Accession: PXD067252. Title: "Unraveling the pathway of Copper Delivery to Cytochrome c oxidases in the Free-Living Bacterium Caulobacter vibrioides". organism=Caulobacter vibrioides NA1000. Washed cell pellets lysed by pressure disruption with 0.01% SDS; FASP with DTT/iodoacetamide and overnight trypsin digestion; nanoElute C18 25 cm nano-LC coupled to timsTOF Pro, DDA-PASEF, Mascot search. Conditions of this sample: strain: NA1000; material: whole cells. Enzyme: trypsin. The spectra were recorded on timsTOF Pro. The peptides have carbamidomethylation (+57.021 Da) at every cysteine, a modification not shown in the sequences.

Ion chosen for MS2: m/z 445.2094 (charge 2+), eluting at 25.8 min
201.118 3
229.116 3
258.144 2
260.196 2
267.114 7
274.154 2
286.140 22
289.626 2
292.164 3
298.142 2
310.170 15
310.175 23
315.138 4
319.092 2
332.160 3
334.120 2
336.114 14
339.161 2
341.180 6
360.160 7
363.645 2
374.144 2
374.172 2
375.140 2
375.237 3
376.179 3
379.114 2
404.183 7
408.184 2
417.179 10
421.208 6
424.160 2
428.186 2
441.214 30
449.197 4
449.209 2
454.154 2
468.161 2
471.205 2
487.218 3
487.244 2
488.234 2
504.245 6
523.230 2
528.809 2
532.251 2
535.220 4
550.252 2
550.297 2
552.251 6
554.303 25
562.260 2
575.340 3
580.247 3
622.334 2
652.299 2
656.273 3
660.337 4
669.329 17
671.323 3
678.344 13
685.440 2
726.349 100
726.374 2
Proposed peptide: YGDLMYK
Chance of being right: 99%
Chemical formula: C41H60N8O12S
Calculated monoisotopic mass: 888.4051 Da
Mass error: -1.0 ppm
Matched intensity: 65%
Bond coverage: 5 of 6
Order not fixed by the main ion series: Y6-K7
Peak labels:
* 726.349 = y6
* 441.214 = y3
* 554.303 = y4
* 310.175 = y2
* 286.140 = GDL internal
* 669.329 = y5
* 336.114 = b3
* 417.179 = GDLM internal
* 360.160 = DLM internal
* 552.251 = a5
* 421.208 = a4
* 449.197 = b4
* 292.164 = y2-H2O
* 580.247 = b5
* 229.116 = DL internal
* 652.299 = y5-NH3